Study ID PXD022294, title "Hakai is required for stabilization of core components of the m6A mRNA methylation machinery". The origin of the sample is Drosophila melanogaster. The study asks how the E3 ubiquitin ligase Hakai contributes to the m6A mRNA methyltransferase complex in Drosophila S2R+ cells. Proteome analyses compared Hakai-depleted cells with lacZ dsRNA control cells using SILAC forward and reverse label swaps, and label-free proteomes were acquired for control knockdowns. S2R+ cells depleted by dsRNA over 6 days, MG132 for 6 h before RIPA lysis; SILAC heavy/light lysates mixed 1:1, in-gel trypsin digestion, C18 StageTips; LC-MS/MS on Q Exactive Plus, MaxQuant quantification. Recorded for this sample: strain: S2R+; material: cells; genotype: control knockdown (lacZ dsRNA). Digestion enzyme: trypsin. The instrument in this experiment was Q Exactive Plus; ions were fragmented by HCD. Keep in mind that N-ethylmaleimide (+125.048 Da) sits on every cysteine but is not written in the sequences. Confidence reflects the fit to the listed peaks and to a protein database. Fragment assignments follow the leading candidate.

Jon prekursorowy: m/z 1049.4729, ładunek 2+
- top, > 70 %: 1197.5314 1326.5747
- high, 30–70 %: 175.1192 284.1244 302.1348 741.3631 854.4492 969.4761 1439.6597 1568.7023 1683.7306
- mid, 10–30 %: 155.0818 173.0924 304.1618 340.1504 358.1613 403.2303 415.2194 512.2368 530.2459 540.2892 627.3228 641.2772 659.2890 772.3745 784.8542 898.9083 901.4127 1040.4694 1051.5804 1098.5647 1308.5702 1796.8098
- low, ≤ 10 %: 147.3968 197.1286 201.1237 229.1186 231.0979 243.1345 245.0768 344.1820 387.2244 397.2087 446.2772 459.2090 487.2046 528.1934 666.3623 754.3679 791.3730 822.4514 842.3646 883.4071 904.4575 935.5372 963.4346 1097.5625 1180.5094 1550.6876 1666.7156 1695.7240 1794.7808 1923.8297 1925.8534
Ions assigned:
1326.5747	y10
1197.5314	y9
1439.6597	y11
1683.7306	y13
284.1244	b3-H2O
854.4492	y7
1568.7023	y12
969.4761	y8
302.1348	b3
741.3631	y6
175.1192	y1
627.3228	y5
304.1618	y2
403.2303	y3
540.2892	y4
659.2890	b6
641.2772	b6-H2O
358.1613	internal ELD
1040.4694	precursor-H2O^2+
155.0818	b2-H2O
530.2459	b5
173.0924	b2
898.9083	y14^2+
415.2194	b4
1308.5702	y10-H2O
512.2368	b5-H2O
784.8542	y12^2+
1796.8098	y14
772.3745	b7
340.1504	internal ELD-H2O
901.4127	b8
963.4346	y15^2+
459.2090	internal TELD
842.3646	y13^2+
754.3679	b7-H2O
243.1345	internal EL
245.0768	internal DE
487.2046	internal ELDE
1794.7808	b15
1923.8297	b16
1695.7240	b14
231.0979	internal TE
229.1186	internal LD
1550.6876	y12-H2O
883.4071	b8-H2O
1666.7156	y13-NH3
1180.5094	y9-NH3
1925.8534	y15
387.2244	a4
201.1237	internal LD-CO
344.1820	internal TEL
397.2087	b4-H2O
Peptide matches:
1. ATELDELECDLNSHVER (0.99)
Modifications: only the fixed ones; Precursor error: -0.4 ppm; Intensity explained: 92%; Bond coverage: 15 of 16; Taxon: Drosophila melanogaster; Order taken from the database: A1-T2